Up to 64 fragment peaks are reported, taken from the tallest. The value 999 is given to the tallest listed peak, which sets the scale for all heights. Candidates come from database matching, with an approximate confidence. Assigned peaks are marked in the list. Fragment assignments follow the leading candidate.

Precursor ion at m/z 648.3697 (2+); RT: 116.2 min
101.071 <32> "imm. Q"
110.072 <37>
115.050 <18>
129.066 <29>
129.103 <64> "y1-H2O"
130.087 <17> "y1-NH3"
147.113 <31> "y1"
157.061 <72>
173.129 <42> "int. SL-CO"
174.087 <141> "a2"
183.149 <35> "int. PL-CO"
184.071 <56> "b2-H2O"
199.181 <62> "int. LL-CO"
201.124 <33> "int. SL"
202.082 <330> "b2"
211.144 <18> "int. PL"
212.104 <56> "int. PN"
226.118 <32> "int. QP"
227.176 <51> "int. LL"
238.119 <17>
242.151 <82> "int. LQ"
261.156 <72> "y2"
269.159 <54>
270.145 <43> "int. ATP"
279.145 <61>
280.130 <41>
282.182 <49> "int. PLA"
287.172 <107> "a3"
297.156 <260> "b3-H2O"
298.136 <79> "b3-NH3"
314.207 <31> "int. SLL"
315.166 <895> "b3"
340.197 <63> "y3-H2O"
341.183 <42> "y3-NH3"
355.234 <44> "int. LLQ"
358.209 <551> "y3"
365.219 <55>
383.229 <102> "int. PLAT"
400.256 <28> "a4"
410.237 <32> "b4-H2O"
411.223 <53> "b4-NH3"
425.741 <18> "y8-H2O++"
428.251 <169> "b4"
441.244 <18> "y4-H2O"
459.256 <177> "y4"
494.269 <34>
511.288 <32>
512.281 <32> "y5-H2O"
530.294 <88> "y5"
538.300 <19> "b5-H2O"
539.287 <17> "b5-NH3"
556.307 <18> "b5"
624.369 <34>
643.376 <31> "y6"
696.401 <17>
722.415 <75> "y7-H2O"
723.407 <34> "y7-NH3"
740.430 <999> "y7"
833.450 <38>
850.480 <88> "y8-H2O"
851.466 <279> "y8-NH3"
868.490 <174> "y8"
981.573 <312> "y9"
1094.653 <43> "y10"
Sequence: NSLLQPLATPNK
Reliability: confident, 99%
Formula: C57H98N16O18 | Monoisotopic mass: 1294.7245 Da | Share of listed intensity explained: 92% | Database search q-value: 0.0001 | Residues the ladder does not order: N1-S2

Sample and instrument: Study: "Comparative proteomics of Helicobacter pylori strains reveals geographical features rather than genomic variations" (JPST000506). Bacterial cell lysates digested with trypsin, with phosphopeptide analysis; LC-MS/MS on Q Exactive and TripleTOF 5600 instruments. Conditions of this sample: organism: Helicobacter pylori. Enzyme: trypsin.